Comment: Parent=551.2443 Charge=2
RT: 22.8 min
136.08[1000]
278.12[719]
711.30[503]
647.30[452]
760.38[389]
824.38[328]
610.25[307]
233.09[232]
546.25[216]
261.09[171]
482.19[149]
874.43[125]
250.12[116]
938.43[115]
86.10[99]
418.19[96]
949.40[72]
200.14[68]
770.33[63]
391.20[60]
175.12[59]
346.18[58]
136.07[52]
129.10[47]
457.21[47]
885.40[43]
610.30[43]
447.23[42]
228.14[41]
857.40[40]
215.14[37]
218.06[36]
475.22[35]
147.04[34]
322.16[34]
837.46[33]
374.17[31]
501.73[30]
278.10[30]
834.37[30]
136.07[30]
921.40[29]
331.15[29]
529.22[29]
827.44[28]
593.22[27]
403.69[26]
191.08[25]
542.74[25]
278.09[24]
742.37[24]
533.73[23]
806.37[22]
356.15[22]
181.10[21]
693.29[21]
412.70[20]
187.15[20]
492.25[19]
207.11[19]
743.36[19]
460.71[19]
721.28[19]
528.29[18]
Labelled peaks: 136.08 (immonium Y), 278.12 (b2), 711.30 (y5), 647.30 (y5-CH4SO), 760.38 (y6-CH4SO), 824.38 (y6), 610.25 (y4), 546.25 (y4-CH4SO), 261.09 (b2-NH3), 482.19 (y3), 874.43 (y7-CH4SO), 250.12 (a2), 938.43 (y7), 86.10 (immonium L/I), 418.19 (y3-CH4SO), 200.14 (NL-CO internal), 391.20 (b3), 175.12 (y1), 228.14 (NL internal), 215.14 (LT internal), 475.22 (b4-NH3), 322.16 (y2), 374.17 (b3-NH3), 921.40 (y7-NH3), 593.22 (y4-NH3), 403.69 (y6-H2O(2+)), 542.74 (p-NH3(2+)), 806.37 (y6-H2O), 356.15 (y5(2+)), 693.29 (y5-H2O), 412.70 (y6(2+)), 187.15 (LT-CO internal), 492.25 (b4), 460.71 (y7-H2O(2+))
Peptide matches: {"YNLTQC[+57.0215]M[+15.9949]R": "99%"}
Formula: C44H72N14O15S2 | Calculated mass: 1100.4743 Da | Measured neutral mass: 1100.474 Da | Order not fixed by the main ion series: none

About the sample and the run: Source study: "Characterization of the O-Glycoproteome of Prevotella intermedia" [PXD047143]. Species of origin: Prevotella intermedia ATCC 25611 = DSM 20706. Cleaved with trypsin. Tandem mass spectra were obtained on Orbitrap Fusion Lumos.